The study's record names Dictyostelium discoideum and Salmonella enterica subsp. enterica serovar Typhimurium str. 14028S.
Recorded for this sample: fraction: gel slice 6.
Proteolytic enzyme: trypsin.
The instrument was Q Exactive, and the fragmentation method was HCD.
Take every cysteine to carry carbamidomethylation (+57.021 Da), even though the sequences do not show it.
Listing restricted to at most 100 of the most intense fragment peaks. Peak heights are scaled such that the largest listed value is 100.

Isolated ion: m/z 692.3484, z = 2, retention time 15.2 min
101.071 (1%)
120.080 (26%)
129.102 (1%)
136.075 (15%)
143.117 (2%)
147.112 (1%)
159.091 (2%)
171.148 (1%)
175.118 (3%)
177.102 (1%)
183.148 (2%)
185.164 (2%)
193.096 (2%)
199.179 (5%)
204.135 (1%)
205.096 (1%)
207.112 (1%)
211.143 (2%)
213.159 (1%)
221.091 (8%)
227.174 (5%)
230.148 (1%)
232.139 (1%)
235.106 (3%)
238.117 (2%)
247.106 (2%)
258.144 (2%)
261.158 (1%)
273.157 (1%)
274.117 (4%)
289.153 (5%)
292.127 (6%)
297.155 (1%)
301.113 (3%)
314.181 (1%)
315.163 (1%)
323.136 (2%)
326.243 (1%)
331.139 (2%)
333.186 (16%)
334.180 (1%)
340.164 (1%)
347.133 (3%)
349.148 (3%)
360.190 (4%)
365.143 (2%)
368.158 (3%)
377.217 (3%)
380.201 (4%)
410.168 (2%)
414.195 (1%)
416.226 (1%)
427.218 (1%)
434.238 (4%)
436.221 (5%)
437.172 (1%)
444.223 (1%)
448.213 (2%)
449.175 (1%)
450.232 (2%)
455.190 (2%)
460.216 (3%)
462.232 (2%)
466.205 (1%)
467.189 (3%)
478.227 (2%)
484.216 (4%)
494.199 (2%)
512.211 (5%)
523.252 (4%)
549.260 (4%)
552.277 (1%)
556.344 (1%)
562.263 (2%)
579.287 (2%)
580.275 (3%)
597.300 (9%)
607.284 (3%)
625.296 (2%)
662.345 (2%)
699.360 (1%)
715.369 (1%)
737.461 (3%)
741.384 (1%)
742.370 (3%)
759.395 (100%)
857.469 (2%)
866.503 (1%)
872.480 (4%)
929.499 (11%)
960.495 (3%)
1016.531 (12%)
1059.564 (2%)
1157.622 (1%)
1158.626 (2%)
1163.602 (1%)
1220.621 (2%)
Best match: YGFSGIPITDTGR
Chance of being right: 99%
Chemical formula: C62H94N16O20
Mass error: -0.6 ppm
Share of listed intensity explained: 69%
Bonds covered: 12 of 12
Source protein: Inosine-5'-monophosphate dehydrogenase (impdh, Q54QQ0)
Location: 143-155
Precursor neutral mass: 1382.682 Da
Stretches of unproven order: none
Annotation:
| m/z | ion |
|---|---|
| 120.080 | F immonium |
| 136.075 | Y immonium |
| 175.118 | y1 |
| 177.102 | internal GF-CO |
| 183.148 | internal IP-CO |
| 193.096 | a2 |
| 205.096 | internal GF |
| 207.112 | internal FS-CO |
| 211.143 | internal IP |
| 221.091 | b2 |
| 232.139 | y2 |
| 235.106 | internal FS |
| 258.144 | internal SGI |
| 274.117 | internal GFS-H2O |
| 292.127 | internal GFS |
| 333.186 | y3 |
| 340.164 | a3 |
| 349.148 | internal GFSG |
| 368.158 | b3 |
| 380.201 | y7++ |
| 427.218 | internal PITD |
| 448.213 | y4 |
| 455.190 | b4 |
| 484.216 | a5 |
| 494.199 | b5-H2O |
| 512.211 | b5 |
| 549.260 | y5 |
| 597.300 | a6 |
| 607.284 | b6-H2O |
| 625.296 | b6 |
| 662.345 | y6 |
| 741.384 | y7-H2O |
| 742.370 | y7-NH3 |
| 759.395 | y7 |
| 872.480 | y8 |
| 929.499 | y9 |
| 1016.531 | y10 |
| 1163.602 | y11 |
| 1220.621 | y12 |